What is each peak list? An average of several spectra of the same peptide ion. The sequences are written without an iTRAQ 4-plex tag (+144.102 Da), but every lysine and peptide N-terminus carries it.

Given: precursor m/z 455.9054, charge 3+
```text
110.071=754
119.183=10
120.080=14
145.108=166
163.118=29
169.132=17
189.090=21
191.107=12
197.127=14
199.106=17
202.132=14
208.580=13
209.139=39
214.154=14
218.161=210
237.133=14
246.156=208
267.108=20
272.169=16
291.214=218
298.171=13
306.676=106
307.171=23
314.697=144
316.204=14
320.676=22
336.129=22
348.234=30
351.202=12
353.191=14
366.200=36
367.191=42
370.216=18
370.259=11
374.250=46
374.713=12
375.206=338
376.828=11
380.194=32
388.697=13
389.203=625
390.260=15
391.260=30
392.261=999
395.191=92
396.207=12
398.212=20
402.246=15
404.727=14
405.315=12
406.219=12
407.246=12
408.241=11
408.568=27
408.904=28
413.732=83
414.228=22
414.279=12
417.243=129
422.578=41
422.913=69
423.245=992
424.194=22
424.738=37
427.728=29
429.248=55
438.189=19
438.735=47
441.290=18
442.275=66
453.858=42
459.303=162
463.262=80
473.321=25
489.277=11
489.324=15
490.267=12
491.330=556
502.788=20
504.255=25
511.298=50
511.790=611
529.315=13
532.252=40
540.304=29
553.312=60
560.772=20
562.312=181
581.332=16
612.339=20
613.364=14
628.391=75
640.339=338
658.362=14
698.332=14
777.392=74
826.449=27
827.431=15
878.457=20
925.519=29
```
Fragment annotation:
m/z 291.214: y1
m/z 392.261: y2
m/z 491.330: y3
m/z 628.391: y4
m/z 314.697: y4++
m/z 560.772: y8++
m/z 246.156: b1
m/z 442.275: b3
m/z 438.189: b6++
m/z 374.250: y2-H2O
m/z 473.321: y3-H2O
m/z 370.216: y5-H2O++
m/z 826.449: y6-H3PO4
m/z 413.732: y6-H3PO4++
m/z 925.519: y7-H3PO4
m/z 463.262: y7-H3PO4++
m/z 511.790: y8-H3PO4++
m/z 511.298: b4-H3PO4
m/z 640.339: b5-H3PO4
m/z 777.392: b6-H3PO4
m/z 389.203: b6-H3PO4++
m/z 438.735: b7-H3PO4++
m/z 218.161: a1
m/z 414.279: a3
m/z 423.245: prec-H3PO4+++
m/z 169.132: PV-CO internal
m/z 197.127: PV internal
m/z 209.139: HV-CO internal
m/z 237.133: HV internal
m/z 267.108: EH internal
m/z 110.071: H immonium
m/z 145.108: tag ion
m/z 414.228: y6-H3PO4++ M+1
Best match: TPVS[Phospho]EHVTK - confident, 99%
Modifications: phosphorylation on S4
Elemental formula: C51[13C]6H97N14[15N]2O20P
Calculated monoisotopic mass: 1364.6945 Da
Bond coverage: 6 of 8
Residues whose order the peaks leave open: P2-V3, S4-E5

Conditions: This one is from Mus musculus. The method of fragmentation was HCD.